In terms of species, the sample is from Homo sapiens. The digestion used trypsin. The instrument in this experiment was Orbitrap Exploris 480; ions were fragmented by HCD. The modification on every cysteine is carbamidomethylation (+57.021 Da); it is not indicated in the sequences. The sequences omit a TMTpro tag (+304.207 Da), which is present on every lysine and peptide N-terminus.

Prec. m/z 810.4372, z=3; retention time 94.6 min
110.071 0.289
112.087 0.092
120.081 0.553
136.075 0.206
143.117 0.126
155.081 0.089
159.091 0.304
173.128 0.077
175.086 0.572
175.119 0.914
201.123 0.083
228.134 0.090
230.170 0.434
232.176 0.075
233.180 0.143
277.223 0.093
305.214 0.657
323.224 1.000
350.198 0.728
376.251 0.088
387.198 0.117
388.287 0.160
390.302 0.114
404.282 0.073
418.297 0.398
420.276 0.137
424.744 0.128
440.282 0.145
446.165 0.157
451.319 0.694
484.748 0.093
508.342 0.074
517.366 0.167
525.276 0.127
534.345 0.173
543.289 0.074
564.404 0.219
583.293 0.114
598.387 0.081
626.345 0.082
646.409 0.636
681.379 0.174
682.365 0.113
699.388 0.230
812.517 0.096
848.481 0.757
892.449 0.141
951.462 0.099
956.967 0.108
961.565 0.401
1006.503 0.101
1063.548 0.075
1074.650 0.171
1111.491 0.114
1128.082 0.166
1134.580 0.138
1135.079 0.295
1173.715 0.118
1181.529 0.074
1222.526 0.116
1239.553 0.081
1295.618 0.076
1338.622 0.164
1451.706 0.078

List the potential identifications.
LVEW[Oxidation]IIVQCGPDVGRPDR
P(correct): 90%

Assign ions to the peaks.
y1	175.119
b4	848.481
y6(2+)	350.198
cleaved tag	305.214
b3	646.409
b5	961.565
b1	418.297
immonium W	159.091
y6	699.388
y6-18	681.379
b6	1074.650
b2	517.366
b17(2+)	1128.082
y12-17	1338.622
y15(2+)	892.449
int. PDVGR	525.276
b7	1173.715
y3	387.198
a1	390.302
y5-17	583.293
y10-17	1111.491
y6-17	682.365
y16(2+)	956.967
y17(2+)	1006.503
y9-17	951.462
y9(2+)	484.748
immonium R-17	112.087
int. VQ	228.134
int. GP	155.081
y11-17	1239.553
y13-17	1451.706

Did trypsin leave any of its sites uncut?
Zero missed sites.

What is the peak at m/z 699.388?
m/z 699.388 is labelled y6, which refers to the last 6 residues (VGRPDR), charge 1+.

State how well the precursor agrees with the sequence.
m/z calculated: 810.4359. Resulting error: +1.7 ppm.

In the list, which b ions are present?
b1, b2, b3, b4, b5, b6, b7 and b17.